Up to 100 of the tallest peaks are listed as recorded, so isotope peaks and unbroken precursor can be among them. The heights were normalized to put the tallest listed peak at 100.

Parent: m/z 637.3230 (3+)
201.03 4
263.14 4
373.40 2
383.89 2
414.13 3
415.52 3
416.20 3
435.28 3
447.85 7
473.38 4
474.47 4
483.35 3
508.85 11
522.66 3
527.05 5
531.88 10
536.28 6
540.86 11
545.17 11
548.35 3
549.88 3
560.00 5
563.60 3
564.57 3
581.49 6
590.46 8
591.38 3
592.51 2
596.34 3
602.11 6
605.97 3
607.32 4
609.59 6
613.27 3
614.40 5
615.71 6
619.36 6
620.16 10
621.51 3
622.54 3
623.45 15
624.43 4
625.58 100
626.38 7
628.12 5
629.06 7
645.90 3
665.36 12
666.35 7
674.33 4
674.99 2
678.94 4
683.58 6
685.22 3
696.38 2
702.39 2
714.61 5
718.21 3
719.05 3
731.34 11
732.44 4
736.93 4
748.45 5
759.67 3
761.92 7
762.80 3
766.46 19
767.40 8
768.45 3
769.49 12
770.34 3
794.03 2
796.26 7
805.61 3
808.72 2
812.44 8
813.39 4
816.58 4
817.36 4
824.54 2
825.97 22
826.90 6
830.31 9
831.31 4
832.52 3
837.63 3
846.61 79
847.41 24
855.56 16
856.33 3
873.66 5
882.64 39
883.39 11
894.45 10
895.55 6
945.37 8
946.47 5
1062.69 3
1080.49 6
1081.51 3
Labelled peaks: y4 at 536.28; y5 +E at 665.36; y6 +T at 766.46; y7 +Q at 894.45; y9 +DA at 1080.49; y9^2 at 540.86; y14^2 at 855.56; b2 +TV at 201.03; b4 +TN at 416.20; b5 +E at 545.17; b6 +W at 731.34; b7 +V at 830.31; b8 +D at 945.37; b9^2 +A at 508.85; b11^2 +QT at 623.45; b13^2 +EY at 769.49; b14^2 +L at 825.97; b15^2 +I at 882.64; y9-H2O^2 at 531.88; y14-H2O^2 at 846.61; b6 isotope at 732.44; y6 isotope at 767.40; b7 isotope at 831.31; y7 isotope at 895.55; b8 isotope at 946.47; y9 isotope at 1081.51
Possible sequences:
* TVTNEWVDAQTEYLIK	firm
Mods: none
Explained intensity: 45%
Bond coverage: 13 of 15
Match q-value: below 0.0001

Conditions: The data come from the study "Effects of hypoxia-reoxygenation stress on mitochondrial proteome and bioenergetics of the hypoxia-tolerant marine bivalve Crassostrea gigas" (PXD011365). The sample was obtained from Magallana gigas. Sample conditions: material: gill mitochondria; extract: phosphoprotein-enriched mitochondrial proteins. Digest: trypsin. Fragment tolerance: 0.5 m/z.